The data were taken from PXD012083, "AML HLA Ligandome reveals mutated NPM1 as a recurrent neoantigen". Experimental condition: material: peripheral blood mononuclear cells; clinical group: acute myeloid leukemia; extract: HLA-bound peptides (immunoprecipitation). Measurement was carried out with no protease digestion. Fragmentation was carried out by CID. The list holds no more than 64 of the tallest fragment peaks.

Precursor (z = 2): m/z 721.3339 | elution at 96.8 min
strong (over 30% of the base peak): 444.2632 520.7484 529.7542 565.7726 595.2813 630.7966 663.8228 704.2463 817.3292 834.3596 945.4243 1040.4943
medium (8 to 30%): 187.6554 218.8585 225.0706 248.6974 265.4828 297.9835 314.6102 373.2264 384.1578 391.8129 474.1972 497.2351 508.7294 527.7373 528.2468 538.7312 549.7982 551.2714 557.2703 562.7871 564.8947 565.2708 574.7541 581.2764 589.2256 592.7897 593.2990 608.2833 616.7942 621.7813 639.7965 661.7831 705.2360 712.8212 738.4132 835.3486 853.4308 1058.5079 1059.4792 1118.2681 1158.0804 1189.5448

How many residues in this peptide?
Length: 12 residues.

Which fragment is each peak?
384.1578 is y3 +MAY; 497.2351 is y4 +L; 738.4132 is y6 +LK; 562.7871 is y9^2 +RDD; 663.8228 is y11^2 +SD; 474.1972 is b4; 589.2256 is b5 +D; 704.2463 is b6 +D; 817.3292 is b7 +L; 945.4243 is b8 +K; 1058.5079 is b9 +L; 529.7542 is b9^2; 1189.5448 is b10 +M; 595.2813 is b10^2; 630.7966 is b11^2 +A; 1040.4943 is b9-H2O; 520.7484 is b9-H2O^2; 621.7813 is b11-H2O^2; 712.8212 is precursor-NH3^2; 373.2264 is KLM internal; 444.2632 is KLMA internal

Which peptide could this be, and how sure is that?
DSDRDDLKLMAY
Estimated confidence: 0.99

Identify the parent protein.
PAX-interacting protein 1 (PAXIP1, Q6ZW49), residues 718 to 729.

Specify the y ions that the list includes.
y3, y4, y6, y9 and y11.

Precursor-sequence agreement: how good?
Since the calculated m/z is 721.3350, the error works out to -1.6 ppm.

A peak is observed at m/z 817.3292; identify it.
The peak at m/z 817.3292 comes from b7, that is, the first 7 residues (DSDRDDL), charge 1+.